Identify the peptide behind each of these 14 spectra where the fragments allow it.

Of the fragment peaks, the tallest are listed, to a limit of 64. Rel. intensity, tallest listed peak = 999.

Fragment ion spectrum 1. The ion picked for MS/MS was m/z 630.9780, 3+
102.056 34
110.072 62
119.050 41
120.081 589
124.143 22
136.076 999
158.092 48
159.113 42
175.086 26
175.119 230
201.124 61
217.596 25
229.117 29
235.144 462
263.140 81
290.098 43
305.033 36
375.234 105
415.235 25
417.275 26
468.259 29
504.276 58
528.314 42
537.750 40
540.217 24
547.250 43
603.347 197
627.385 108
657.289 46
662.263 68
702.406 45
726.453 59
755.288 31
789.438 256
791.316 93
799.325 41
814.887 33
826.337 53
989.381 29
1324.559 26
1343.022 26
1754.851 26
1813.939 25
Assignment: YVELPDAYISVVESLR + a calcium ion in place of two protons (+37.947 Da) (site open)
Match probability: 90%
Competing matches: none
Annotation:
175.12 y1
375.23 y3
504.28 y4
603.35 y5
702.41 y6
789.44 y7
814.89 y14^2
263.14 b2
755.29 b6
826.34 b7
989.38 b8
158.09 y1-NH3
235.14 a2
201.12 internal IS
229.12 internal VE
102.06 immonium E
136.08 immonium Y

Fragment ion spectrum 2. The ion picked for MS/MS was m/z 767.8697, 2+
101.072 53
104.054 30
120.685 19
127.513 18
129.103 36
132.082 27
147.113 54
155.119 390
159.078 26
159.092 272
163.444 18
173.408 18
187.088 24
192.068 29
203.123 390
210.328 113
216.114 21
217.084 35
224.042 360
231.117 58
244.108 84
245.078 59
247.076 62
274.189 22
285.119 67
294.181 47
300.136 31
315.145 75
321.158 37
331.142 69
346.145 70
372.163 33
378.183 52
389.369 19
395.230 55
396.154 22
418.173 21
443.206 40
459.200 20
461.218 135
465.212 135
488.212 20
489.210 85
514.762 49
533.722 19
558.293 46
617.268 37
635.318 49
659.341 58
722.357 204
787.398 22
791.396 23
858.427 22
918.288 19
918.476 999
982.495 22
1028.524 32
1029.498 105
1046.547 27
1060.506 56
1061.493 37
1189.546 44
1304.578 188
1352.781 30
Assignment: ASSGWQPVSGISGC[+71.0371]K
Match probability: 90%
Competing matches: none
Annotation:
147.11 y1
321.16 y2
378.18 y3
465.21 y4
635.32 y6
722.36 y7
918.48 y9
1046.55 y10
159.08 b2
489.21 b5
617.27 b6
129.10 y1-H2O
1028.52 y10-H2O
1029.50 y10-NH3
514.76 y10-H2O^2
285.12 b4-H2O
461.22 a5
216.11 internal GW-CO
244.11 internal GW
315.15 internal WQ
331.14 internal SGW
418.17 internal SSGW
459.20 internal SGWQ
101.07 immonium Q
159.09 immonium W

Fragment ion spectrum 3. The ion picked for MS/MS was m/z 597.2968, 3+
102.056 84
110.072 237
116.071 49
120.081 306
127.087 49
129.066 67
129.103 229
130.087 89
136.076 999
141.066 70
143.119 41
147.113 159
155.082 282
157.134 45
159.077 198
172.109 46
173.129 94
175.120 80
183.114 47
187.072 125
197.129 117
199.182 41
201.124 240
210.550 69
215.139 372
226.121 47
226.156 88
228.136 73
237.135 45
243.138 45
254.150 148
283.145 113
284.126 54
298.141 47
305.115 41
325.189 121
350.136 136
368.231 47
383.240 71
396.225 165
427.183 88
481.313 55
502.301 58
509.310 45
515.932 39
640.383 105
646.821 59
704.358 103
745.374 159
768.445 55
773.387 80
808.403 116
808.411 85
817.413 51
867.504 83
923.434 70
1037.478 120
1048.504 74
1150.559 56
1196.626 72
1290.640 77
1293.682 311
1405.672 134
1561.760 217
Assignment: DAYFPGE[Methyl]EVQGTVHVK
Match probability: 45%
Competing matches: DAYFPGEE[Methyl]VQGTVHVK (45%)
Annotation under the best match:
147.11 y1
383.24 y3
640.38 y6
768.45 y7
867.50 y8
1196.63 y11
1293.68 y12
187.07 b2
350.14 b3
129.10 y1-H2O
130.09 y1-NH3
159.08 a2
298.14 internal PGE[Methyl]
427.18 internal PGE[Methyl]E
102.06 immonium E
110.07 immonium H
120.08 immonium F
136.08 immonium Y

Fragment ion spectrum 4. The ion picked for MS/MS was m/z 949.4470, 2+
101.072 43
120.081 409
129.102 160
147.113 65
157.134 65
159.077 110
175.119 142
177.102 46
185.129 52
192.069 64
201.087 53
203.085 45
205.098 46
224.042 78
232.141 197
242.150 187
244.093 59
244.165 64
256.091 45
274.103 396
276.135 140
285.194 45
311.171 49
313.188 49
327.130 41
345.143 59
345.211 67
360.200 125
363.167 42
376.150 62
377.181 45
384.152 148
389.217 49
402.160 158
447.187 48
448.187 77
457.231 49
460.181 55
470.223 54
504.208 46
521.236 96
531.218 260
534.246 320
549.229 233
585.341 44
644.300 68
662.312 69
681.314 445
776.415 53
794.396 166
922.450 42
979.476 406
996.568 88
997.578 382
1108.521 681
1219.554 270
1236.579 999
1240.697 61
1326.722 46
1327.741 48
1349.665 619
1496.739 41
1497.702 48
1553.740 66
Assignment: unknown

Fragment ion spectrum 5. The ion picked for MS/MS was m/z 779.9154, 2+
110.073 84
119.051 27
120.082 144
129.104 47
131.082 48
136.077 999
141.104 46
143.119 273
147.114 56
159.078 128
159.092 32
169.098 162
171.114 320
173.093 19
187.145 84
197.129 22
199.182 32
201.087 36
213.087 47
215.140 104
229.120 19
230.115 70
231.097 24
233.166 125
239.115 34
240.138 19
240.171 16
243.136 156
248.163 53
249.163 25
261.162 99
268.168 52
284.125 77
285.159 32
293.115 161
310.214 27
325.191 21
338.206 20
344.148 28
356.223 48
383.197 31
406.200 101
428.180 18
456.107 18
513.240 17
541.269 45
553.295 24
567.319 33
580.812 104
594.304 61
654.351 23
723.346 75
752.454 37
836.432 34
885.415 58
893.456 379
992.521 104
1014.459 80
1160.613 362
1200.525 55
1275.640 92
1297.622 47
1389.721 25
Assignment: AVIDPAVGLQ[Deamidated]GYQAR
Match probability: 98%
Competing matches: none
Monoisotopic mass: 1557.8151 Da | Explained intensity: 63% | Backbone bonds with an ion: 8 of 14
Annotation:
594.30 y5
723.35 y6
836.43 y7
893.46 y8
992.52 y9
1160.61 y11
580.81 y11^2
1275.64 y12
171.11 b2
567.32 b6
143.12 a2
141.10 internal PA-CO
169.10 internal PA
213.09 internal DP
215.14 internal LQ[Deamidated]-CO
229.12 internal ID
243.14 internal LQ[Deamidated]
268.17 internal PAV
284.13 internal DPA
325.19 internal PAVG
383.20 internal DPAV
136.08 immonium Y

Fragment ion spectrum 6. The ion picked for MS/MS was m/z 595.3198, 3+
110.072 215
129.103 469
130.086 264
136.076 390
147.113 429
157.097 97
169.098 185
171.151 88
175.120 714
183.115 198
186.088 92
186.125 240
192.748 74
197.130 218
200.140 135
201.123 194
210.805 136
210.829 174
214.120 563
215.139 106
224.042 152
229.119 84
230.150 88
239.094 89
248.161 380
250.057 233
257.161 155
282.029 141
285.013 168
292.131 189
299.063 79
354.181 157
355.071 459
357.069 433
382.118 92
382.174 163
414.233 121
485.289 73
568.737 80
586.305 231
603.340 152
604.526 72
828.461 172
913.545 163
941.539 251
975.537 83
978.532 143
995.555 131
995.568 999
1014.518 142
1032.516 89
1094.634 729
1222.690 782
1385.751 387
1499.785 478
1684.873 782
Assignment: VGGANYQVPVE[Methyl]VRPER
Match probability: 30%
Competing matches: VGGANYQVPVEVRPE[Methyl]R (30%); VGGANYQVPVEVR[Methyl]PER (25%); none of these (15%)
Annotation under the best match:
175.12 y1
995.57 y8
1094.63 y9
1222.69 y10
1385.75 y11
1499.79 y12
1684.87 y15
157.10 b2
214.12 b3
978.53 y8-NH3
603.34 y10-NH3^2
382.17 b5-NH3
129.10 a2
186.13 a3
186.09 internal AN
197.13 internal VP
292.13 internal YQ
136.08 immonium Y

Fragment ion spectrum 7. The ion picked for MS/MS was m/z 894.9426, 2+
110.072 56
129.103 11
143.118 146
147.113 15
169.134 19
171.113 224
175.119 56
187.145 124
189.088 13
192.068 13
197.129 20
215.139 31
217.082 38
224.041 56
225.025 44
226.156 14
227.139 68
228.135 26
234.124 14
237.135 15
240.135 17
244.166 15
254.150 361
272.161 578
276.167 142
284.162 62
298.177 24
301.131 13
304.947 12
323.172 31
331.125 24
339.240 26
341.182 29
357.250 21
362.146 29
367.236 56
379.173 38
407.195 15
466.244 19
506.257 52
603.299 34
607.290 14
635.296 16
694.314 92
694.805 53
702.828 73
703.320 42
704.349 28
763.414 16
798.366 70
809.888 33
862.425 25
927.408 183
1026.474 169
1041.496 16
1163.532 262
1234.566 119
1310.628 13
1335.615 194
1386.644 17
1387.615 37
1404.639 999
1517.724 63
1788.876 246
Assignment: GITIS[Dehydrated]TAHVEYETETR
Match probability: 90%
Competing matches: none
Monoisotopic mass: 1787.8690 Da | Explained intensity: 85% | Backbone bonds with an ion: 13 of 15
Annotation:
175.12 y1
276.17 y2
506.26 y4
635.30 y5
798.37 y6
927.41 y7
1026.47 y8
1163.53 y9
1234.57 y10
1335.62 y11
1404.64 y12
702.83 y12^2
1517.72 y13
809.89 y14^2
171.11 b2
272.16 b3
763.41 b8
1386.64 y12-H2O
1387.62 y12-NH3
694.31 y12-NH3^2
254.15 b3-H2O
367.24 b4-H2O
143.12 a2
244.17 a3
1788.88 precursor
187.15 internal IT-CO
197.13 internal IT-H2O
215.14 internal IT
237.14 internal HV
284.16 internal TIS[Dehydrated]
379.17 internal S[Dehydrated]TAH
110.07 immonium H

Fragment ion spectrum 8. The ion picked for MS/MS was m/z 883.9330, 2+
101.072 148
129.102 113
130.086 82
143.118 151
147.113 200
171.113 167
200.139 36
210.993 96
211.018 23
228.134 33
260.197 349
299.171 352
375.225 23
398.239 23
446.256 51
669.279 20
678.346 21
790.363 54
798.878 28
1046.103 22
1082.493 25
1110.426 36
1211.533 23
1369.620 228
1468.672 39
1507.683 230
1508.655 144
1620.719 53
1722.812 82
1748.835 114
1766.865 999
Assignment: GIQVGTEIMSGPEADIK and a sodium ion in place of a proton (+21.982 Da), position not fixed by the fragments
Match probability: 40%
Competing matches: none of these (60%)
Annotation:
147.11 y1
260.20 y2
375.23 y3
446.26 y4
1369.62 y13
1468.67 y14
798.88 y15^2
171.11 b2
299.17 b3
398.24 b4
1507.68 b15
129.10 y1-H2O
130.09 y1-NH3
790.36 y15-NH3^2
143.12 a2
1766.87 precursor
200.14 internal QV-CO
228.13 internal QV
101.07 immonium Q

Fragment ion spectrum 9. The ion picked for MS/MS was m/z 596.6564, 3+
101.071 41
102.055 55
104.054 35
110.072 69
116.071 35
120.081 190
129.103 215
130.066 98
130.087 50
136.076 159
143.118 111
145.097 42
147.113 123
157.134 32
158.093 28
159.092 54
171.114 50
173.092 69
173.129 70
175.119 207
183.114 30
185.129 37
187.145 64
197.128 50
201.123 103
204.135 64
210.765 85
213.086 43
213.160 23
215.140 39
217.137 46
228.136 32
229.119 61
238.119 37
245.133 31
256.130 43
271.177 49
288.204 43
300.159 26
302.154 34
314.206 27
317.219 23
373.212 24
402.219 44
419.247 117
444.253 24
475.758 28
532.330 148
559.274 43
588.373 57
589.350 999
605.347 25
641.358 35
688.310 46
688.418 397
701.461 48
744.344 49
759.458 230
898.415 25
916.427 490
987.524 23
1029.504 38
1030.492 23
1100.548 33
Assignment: ATKE[Methyl]DEIDLAVGIMLR
Match probability: 70%
Competing matches: ATKED[Methyl]EIDLAVGIMLR (10%); ATK[Methyl]EDEIDLAVGIMLR (5%)
Annotation under the best match:
175.12 y1
288.20 y2
419.25 y3
532.33 y4
589.35 y5
688.42 y6
759.46 y7
173.09 b2
559.27 b5
688.31 b6
916.43 b8
1029.50 b9
1100.55 b10
158.09 y1-NH3
271.18 y2-NH3
402.22 y3-NH3
898.42 b8-H2O
145.10 a2
143.12 internal AV-CO
157.13 internal LA-CO
171.11 internal AV
185.13 internal LA
201.12 internal ID-CO
217.14 internal IM-CO
228.14 internal AVG
229.12 internal ID
245.13 internal IM
300.16 internal DLA
302.15 internal GIM
102.06 immonium E
104.05 immonium M

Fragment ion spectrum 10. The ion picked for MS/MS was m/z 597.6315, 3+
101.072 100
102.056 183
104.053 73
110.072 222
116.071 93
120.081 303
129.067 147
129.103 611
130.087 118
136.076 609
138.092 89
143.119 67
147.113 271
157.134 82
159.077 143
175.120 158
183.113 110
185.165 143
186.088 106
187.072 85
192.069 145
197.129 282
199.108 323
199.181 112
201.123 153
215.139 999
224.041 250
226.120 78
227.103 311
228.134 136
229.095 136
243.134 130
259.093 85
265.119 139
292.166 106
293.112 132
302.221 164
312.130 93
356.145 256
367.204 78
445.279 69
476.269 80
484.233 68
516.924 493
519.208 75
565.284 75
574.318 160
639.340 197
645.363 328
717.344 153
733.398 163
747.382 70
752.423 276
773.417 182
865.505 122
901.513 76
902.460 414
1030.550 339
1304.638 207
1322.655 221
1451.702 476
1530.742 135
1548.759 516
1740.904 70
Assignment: EIPEEYKEQAE[Methyl]E[Methyl]LR
Match probability: 50%
Competing matches: EIPEEYKEQAEE[Methyl]LR[Methyl] (35%)
Annotation under the best match:
175.12 y1
574.32 y4
645.36 y5
773.42 y6
902.46 y7
1030.55 y8
1322.66 y10
1451.70 y11
1548.76 y12
516.92 y12^3
243.13 b2
1304.64 y10-H2O
717.34 y11-H2O^2
1530.74 y12-H2O
102.06 a1
215.14 a2
199.11 internal PE-CO
227.10 internal PE
259.09 internal EE
265.12 internal EY-CO
292.17 internal YK
293.11 internal EY
356.15 internal PEE
519.21 internal PEEY
101.07 immonium Q
136.08 immonium Y

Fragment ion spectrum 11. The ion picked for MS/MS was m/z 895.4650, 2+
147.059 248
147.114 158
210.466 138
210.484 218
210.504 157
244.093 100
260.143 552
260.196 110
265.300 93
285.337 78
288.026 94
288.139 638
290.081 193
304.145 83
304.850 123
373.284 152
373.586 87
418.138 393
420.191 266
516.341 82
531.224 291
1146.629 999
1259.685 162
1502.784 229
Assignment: IC[+71.0371]DQISDSILDE[+14.0157]ILK
Match probability: 40%
Competing matches: none of these (60%)
Annotation:
147.11 y1
260.20 y2
373.28 y3
516.34 y4
1146.63 y10
1502.78 y13
288.14 b2
531.22 b4
260.14 a2
244.09 internal DQ
290.08 internal C[+71.0371]D
418.14 internal C[+71.0371]DQ

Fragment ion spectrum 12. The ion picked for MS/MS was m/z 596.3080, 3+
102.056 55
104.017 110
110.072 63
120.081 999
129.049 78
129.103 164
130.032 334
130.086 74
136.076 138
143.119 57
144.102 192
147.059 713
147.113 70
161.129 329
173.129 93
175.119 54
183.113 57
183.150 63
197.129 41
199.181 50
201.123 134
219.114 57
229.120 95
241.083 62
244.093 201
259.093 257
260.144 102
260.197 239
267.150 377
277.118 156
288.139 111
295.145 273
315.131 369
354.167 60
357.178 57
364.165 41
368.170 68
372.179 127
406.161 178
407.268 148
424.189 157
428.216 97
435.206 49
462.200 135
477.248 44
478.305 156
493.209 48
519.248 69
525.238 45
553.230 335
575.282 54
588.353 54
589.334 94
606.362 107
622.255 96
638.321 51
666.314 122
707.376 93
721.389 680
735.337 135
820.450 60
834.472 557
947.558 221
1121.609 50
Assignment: no peptide assigned

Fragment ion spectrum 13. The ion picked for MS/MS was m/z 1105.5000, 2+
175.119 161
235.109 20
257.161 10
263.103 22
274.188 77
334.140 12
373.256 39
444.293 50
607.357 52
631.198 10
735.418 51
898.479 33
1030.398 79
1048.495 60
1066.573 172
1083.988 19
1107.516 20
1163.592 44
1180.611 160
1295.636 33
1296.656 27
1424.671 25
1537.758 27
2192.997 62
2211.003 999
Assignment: DFATSELEDNPAYQYAVVR with a sodium ion in place of a proton (+21.982 Da) (unlocalised)
Match probability: 90%
Competing matches: none
Annotation:
175.12 y1
274.19 y2
373.26 y3
444.29 y4
607.36 y5
735.42 y6
898.48 y7
1066.57 y9
1180.61 y10
1295.64 y11
1424.67 y12
1537.76 y13
263.10 b2
334.14 b3
1030.40 b9
257.16 y2-NH3
1163.59 y10-NH3
235.11 a2

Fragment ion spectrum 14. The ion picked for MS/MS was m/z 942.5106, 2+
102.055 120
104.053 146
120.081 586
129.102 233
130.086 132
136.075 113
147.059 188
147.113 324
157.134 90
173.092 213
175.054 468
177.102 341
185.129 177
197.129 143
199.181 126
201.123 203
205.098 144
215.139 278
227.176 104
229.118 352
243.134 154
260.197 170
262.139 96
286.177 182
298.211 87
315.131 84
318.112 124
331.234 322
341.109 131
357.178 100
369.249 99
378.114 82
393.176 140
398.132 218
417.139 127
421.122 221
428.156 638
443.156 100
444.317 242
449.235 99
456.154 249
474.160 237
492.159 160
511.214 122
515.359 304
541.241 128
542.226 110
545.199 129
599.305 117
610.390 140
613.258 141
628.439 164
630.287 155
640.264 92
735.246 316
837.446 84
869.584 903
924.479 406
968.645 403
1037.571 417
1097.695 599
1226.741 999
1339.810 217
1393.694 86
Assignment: GFD[Dehydrated]GDALEEVGAIIALALK
Match probability: 45%
Competing matches: GFDGD[Dehydrated]ALEEVGAIIALALK (45%)
Annotation under the best match:
147.11 y1
260.20 y2
331.23 y3
444.32 y4
515.36 y5
628.44 y6
869.58 y9
968.65 y10
1097.70 y11
1226.74 y12
1339.81 y13
205.10 b2
474.16 b5
545.20 b6
129.10 y1-H2O
130.09 y1-NH3
456.15 b5-H2O
177.10 a2
157.13 internal AL-CO
185.13 internal AL
199.18 internal II-CO
201.12 internal EV-CO
215.14 internal LE-CO
227.18 internal II
229.12 internal EV
243.13 internal LE
298.21 internal AII
341.11 internal D[Dehydrated]GDA
357.18 internal GDAL
369.25 internal AIIA
417.14 internal FD[Dehydrated]GD
102.06 immonium E
120.08 immonium F

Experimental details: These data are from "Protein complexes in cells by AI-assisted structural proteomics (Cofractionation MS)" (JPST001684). The analysed material came from Bacillus subtilis subsp. subtilis str. 168. The protein sample was treated with trypsin for digestion. The instrument in this experiment was Q Exactive.